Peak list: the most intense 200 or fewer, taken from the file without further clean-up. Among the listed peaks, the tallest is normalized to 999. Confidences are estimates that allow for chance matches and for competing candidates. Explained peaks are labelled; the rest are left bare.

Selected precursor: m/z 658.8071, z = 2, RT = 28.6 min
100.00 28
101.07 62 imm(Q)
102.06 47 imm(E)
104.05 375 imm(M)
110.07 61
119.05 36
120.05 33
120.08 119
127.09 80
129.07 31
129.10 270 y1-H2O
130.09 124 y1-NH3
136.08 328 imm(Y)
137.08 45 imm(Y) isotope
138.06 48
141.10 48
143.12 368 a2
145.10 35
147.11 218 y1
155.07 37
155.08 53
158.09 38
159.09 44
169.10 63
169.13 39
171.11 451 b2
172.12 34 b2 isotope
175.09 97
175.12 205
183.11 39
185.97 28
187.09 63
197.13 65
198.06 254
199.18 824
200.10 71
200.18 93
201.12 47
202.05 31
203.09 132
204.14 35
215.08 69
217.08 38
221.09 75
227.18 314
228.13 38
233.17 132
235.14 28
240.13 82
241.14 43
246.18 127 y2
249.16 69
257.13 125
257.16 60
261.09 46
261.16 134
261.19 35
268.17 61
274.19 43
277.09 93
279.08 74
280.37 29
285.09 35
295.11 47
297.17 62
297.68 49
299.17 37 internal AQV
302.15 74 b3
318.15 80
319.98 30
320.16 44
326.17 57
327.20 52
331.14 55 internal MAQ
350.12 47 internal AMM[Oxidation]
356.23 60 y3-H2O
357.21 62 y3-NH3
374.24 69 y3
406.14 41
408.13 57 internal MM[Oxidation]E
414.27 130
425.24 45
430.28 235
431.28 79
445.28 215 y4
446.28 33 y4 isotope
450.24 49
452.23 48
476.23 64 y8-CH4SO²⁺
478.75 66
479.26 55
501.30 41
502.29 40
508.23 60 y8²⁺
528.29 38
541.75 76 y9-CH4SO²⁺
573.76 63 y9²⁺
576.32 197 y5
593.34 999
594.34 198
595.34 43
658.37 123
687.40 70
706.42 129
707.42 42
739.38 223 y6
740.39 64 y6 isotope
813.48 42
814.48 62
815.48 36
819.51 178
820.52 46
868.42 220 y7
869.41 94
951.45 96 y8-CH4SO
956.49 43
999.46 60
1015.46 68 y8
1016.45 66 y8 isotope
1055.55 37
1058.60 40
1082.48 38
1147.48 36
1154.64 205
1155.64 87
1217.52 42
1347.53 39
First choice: VAMM[Oxidation]EYMAQVK
Estimated probability: 85%
Next best: VAM[Oxidation]MEYMAQVK (15%)
Formula: C56H93N13O17S3; Calculated monoisotopic mass: 1315.5975 Da; Protein match: Apolipoprotein A-I (APOA1, B5XBH3); Residues: 34-44; Protein's organism: Salmo salar; Neutral mass: 1315.600 Da

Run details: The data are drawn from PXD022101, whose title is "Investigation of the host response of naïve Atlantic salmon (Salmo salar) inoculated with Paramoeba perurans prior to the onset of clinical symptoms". The material is from Salmo salar. Conditions of this sample: material: blood serum. Digestion protease: trypsin. Precursors were fragmented using HCD; instrument: Q Exactive.